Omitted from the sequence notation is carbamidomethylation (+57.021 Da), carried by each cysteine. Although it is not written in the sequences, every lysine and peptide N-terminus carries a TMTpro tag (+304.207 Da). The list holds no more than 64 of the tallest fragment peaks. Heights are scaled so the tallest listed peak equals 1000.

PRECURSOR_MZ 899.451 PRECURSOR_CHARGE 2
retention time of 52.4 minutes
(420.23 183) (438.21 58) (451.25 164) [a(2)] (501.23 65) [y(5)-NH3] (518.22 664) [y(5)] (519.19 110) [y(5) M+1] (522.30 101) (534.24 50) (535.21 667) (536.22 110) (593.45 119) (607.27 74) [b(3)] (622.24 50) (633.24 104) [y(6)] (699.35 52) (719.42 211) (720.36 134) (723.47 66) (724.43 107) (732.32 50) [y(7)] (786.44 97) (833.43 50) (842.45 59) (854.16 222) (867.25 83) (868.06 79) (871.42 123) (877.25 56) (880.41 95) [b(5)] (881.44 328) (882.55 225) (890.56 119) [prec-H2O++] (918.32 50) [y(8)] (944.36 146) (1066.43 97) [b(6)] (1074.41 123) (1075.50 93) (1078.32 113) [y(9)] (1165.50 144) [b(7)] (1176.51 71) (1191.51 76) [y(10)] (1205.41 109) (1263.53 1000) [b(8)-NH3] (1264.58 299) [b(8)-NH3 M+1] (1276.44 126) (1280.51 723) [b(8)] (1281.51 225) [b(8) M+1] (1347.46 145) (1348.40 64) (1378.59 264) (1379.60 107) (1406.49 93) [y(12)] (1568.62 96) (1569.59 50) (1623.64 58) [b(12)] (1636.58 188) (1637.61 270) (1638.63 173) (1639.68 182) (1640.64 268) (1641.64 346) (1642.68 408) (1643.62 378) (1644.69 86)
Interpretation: SSQLCWVDAGTNR
Assignment confidence: very high
PTMs: only the fixed ones
Molecular formula: C69[13C]7H121N21[15N]2O25S
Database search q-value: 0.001
Order not fixed by the main ion series: S2-Q3, A9-N12

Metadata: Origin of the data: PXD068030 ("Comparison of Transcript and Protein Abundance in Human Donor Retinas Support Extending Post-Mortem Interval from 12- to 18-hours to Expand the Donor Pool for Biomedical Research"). This one is from Homo sapiens. Sample conditions: material: retina (macular punch inferior to fovea); mixed in multiplex: post-mortem interval 12 h and 18 h, 7 donors; fraction: high pH fraction 23% acetonitrile. Digestion enzyme: trypsin. Peptides were fragmented with CID and the spectra were recorded on Orbitrap Eclipse. Low-resolution MS/MS; allow 0.5 m/z on fragment masses.